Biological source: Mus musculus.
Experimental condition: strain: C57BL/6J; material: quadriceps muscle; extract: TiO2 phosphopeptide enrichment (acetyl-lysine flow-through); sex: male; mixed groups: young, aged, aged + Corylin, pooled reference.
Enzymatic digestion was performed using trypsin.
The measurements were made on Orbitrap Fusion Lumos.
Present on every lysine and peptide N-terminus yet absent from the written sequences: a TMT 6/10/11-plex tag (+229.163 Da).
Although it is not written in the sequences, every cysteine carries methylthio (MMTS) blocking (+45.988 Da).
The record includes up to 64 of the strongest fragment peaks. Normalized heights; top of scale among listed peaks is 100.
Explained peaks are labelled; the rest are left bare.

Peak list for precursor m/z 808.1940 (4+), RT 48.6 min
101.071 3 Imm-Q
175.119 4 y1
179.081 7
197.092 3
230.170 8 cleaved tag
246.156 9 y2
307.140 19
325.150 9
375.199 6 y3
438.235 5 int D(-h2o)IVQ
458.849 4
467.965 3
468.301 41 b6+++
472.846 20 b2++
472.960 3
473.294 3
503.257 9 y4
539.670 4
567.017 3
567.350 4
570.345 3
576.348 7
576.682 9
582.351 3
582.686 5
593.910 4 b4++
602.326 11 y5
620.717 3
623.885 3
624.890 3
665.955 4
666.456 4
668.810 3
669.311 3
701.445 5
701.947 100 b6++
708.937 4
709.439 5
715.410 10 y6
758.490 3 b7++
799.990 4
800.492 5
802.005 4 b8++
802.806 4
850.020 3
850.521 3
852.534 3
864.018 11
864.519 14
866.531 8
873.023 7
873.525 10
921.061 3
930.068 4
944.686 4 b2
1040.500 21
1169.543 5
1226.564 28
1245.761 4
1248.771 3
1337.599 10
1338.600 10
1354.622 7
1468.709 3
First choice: KKLETDISQIQGEMED(-h2o)IVQEAR
P(correct): 0.10
Other contenders: KKLETDISQIQGE(-h2o)MEDIVQEAR - 0.05; KKLETDISQIQGEME(-h2o)DIVQEAR - 0.05; KKLETDIS(-h2o)QIQGEMEDIVQEAR - 0.05; something else - 0.75
These differ only in where the modification sits.